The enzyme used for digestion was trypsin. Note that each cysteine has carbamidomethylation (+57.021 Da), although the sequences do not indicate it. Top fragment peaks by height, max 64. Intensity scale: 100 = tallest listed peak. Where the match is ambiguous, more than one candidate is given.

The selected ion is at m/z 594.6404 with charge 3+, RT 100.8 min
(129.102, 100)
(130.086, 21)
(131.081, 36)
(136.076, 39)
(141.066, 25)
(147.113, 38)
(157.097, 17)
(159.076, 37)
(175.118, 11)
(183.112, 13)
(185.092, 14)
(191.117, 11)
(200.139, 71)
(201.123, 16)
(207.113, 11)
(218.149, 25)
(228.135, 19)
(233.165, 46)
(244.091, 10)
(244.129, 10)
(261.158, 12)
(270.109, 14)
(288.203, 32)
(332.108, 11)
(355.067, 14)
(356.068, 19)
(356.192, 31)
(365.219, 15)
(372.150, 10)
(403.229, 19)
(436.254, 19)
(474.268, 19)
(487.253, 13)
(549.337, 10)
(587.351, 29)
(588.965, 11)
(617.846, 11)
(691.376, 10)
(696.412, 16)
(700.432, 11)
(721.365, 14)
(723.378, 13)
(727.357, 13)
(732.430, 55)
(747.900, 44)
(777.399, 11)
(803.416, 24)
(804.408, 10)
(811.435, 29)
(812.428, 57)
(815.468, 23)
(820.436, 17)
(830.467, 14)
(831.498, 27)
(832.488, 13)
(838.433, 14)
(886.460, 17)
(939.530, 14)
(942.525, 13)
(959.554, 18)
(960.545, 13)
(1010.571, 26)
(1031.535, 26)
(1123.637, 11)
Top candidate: GTENEQLAKDFLAFAK (secure, 99%)
Modifications: none; Elemental formula: C80H124N20O26; Error: -0.1 ppm; Residues whose order the peaks leave open: G1-T2, N4-Q6
Explained peaks: 129.10 = y1-H2O, 130.09 = y1-NH3, 131.08 = a2, 141.07 = b2-H2O, 147.11 = y1, 159.08 = b2, 183.11 = y3^2+, 200.14 = y2-H2O, 201.12 = y2-NH3, 218.15 = y2, 270.11 = b3-H2O, 365.22 = y3, 372.15 = int(NEQ), 436.25 = y4, 549.34 = y5, 588.97 = parent-NH3^3+, 617.85 = y11-NH3^2+, 696.41 = y6, 747.90 = y13^2+, 803.42 = y14-H2O^2+, 811.44 = y7, 812.43 = y14^2+, 939.53 = y8, 1010.57 = y9, 1123.64 = y10
Likely also present: GVSEDILADLR, charge 2, m/z 594.32; its peaks: 157.10 = b2, 175.12 = y1, 244.13 = b3, 288.20 = y2, 403.23 = y3, 474.27 = y4, 587.35 = y5, 700.43 = y6, 1031.54 = y9